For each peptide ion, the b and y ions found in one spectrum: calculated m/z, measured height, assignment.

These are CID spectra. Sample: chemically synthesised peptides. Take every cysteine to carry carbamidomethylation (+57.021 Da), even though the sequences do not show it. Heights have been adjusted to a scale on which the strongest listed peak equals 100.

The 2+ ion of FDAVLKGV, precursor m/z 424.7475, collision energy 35
[175.108,8] (y2)
[263.103,68] (b2)
[293.700,2] (y6^2)
[303.203,11] (y3)
[334.140,32] (b3)
[366.208,6] (b7^2)
[416.287,81] (y4)
[433.208,11] (b4)
[515.355,29] (y5)
[546.292,9] (b5)
[586.392,100] (y6)
[674.387,7] (b6)
[701.419,9] (y7)
[731.409,3] (b7)

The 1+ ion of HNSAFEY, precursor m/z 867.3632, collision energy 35
[252.109,10] (b2)
[339.141,6] (b3)
[410.178,15] (b4)
[458.192,4] (y3)
[529.229,11] (y4)
[557.247,41] (b5)
[616.261,2] (y5)
[686.289,100] (b6)
[730.304,5] (y6)

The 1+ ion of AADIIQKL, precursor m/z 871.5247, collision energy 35
[258.108,18] (b3)
[260.197,7] (y2)
[371.193,88] (b4)
[388.255,29] (y3)
[484.277,86] (b5)
[501.340,33] (y4)
[612.335,100] (b6)
[614.424,59] (y5)
[729.451,18] (y6)
[740.430,66] (b7)
[800.488,1] (y7)

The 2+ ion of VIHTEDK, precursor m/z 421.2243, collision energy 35
[147.113,16] (y1)
[213.160,15] (b2)
[226.137,2] (b4^2)
[246.619,2] (y4^2)
[262.140,35] (y2)
[290.658,7] (b5^2)
[315.148,80] (y5^2)
[348.172,3] (b6^2)
[350.219,24] (b3)
[371.690,17] (y6^2)
[391.182,2] (y3)
[492.230,27] (y4)
[580.309,38] (b5)
[629.289,100] (y5)
[695.336,16] (b6)
[742.373,5] (y6)

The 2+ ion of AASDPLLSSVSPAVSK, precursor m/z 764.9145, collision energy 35
[234.145,7] (y2)
[333.213,4] (y3)
[345.140,8] (b4)
[404.250,2] (y4)
[442.193,2] (b5)
[501.303,42] (y5)
[555.277,11] (b6)
[588.335,67] (y6)
[592.848,34] (y12^2)
[650.361,15] (y13^2)
[668.361,63] (b7)
[687.404,23] (y7)
[693.877,7] (y14^2)
[729.396,2] (y15^2)
[755.393,45] (b8)
[774.436,38] (y8)
[842.425,10] (b9)
[861.468,100] (y9)
[941.494,21] (b10)
[974.552,28] (y10)
[1028.526,23] (b11)
[1087.636,6] (y11)
[1184.688,39] (y12)
[1196.616,3] (b13)
[1295.684,18] (b14)
[1299.715,2] (y13)
[1382.716,3] (b15)
[1386.747,1] (y14)

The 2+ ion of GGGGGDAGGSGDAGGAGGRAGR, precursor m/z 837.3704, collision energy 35
[472.179,1] (b7)
[544.763,2] (y13^2)
[573.322,2] (y6)
[601.785,3] (y15^2)
[637.303,100] (y16^2)
[673.254,12] (b10)
[686.285,3] (b19^2)
[694.817,2] (y17^2)
[701.380,1] (y8)
[751.838,1] (y19^2)
[758.402,1] (y9)
[780.349,3] (y20^2)
[808.860,4] (y21^2)
[829.439,31] (y10)
[845.302,3] (b12)
[1371.563,1] (b19)

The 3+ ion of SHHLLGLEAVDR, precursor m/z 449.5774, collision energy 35
[175.119,10] (y1)
[195.111,3] (y3^2)
[225.098,3] (b2)
[230.629,4] (y4^2)
[290.146,23] (y2)
[295.151,24] (y5^2)
[323.177,9] (b6^2)
[351.693,11] (y6^2)
[362.157,7] (b3)
[379.719,100] (b7^2)
[380.203,40] (y7^2)
[389.214,46] (y3)
[436.745,8] (y8^2)
[444.240,6] (b8^2)
[460.251,81] (y4)
[475.241,13] (b4)
[479.759,49] (b9^2)
[493.287,2] (y9^2)
[529.293,12] (b10^2)
[561.817,6] (y10^2)
[586.807,5] (b11^2)
[588.325,23] (b5)
[589.294,86] (y5)
[645.347,17] (b6)
[702.378,3] (y6)
[758.431,19] (b7)
[759.400,28] (y7)
[887.473,3] (b8)

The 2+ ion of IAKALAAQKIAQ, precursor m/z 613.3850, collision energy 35
[185.128,2] (b2)
[313.223,15] (b3)
[331.198,4] (y3)
[384.261,60] (b4)
[448.290,6] (b9^2)
[457.277,4] (y9^2)
[459.293,30] (y4)
[497.345,60] (b5)
[521.324,92] (y10^2)
[540.350,11] (b11^2)
[556.843,34] (y11^2)
[568.382,68] (b6)
[587.351,40] (y5)
[639.419,34] (b7)
[658.388,66] (y6)
[729.425,100] (y7)
[767.477,32] (b8)
[842.509,62] (y8)
[895.572,32] (b9)
[913.547,53] (y9)
[1041.641,6] (y10)

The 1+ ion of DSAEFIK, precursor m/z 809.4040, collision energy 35
[260.197,10] (y2)
[274.103,4] (b3)
[403.146,28] (b4)
[407.265,49] (y3)
[536.308,15] (y4)
[550.214,92] (b5)
[607.345,13] (y5)
[663.298,33] (b6)
[694.377,100] (y6)

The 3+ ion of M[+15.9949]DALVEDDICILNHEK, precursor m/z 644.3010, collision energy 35
[263.070,12] (b2)
[264.132,2] (y4^2)
[276.155,3] (y2)
[334.107,20] (b3)
[413.214,3] (y3)
[447.191,9] (b4)
[457.232,4] (y7^2)
[513.774,7] (y8^2)
[527.257,7] (y4)
[546.259,5] (b5)
[571.287,3] (y9^2)
[628.801,9] (y10^2)
[675.302,2] (b6)
[693.322,51] (y11^2)
[742.856,100] (y12^2)
[753.425,5] (y6)
[790.329,3] (b7)
[799.398,84] (y13^2)
[828.374,3] (b14^2)
[834.917,61] (y14^2)
[892.895,18] (b15^2)
[905.356,3] (b8)
[913.456,7] (y7)
[1018.440,1] (b9)
[1026.540,3] (y8)
[1141.567,2] (y9)

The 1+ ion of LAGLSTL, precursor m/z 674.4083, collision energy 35
[233.150,2] (y2)
[242.150,40] (b3)
[320.182,15] (y3)
[355.234,100] (b4)
[433.266,5] (y4)
[442.266,58] (b5)
[490.287,51] (y5)
[543.314,100] (b6)
[561.324,9] (y6)